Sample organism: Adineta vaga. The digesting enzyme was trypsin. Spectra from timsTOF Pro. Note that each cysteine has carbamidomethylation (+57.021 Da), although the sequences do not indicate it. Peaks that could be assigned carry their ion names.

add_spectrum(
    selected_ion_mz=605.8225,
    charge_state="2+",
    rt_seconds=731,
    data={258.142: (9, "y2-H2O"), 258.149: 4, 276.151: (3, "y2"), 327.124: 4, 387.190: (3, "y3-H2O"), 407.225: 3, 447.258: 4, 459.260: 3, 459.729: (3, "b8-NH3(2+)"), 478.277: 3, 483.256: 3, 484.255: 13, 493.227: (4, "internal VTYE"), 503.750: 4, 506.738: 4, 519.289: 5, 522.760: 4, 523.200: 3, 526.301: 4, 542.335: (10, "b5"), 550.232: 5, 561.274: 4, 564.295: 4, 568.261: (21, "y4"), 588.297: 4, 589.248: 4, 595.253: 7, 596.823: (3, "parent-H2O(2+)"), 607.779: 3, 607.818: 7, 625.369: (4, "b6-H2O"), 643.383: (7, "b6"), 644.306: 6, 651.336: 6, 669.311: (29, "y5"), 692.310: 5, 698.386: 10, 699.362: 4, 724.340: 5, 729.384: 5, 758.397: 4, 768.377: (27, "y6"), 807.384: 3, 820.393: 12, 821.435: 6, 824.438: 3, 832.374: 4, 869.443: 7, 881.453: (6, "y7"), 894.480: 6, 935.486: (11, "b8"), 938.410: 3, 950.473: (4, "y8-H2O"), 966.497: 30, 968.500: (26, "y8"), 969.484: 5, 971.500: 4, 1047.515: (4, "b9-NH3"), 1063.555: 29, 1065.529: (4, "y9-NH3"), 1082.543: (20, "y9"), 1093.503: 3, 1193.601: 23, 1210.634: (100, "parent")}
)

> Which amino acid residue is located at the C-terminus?
Lysine (K).

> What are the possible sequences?
1. KNSLVTYEEK: firm, 99%

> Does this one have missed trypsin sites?
1 (after K1).

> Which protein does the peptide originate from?
Intersectin-1 (OKA104_LOCUS28976, A0A815QLT9, Adineta steineri), residues 289 to 298; it is shared, with other genes numbering 4.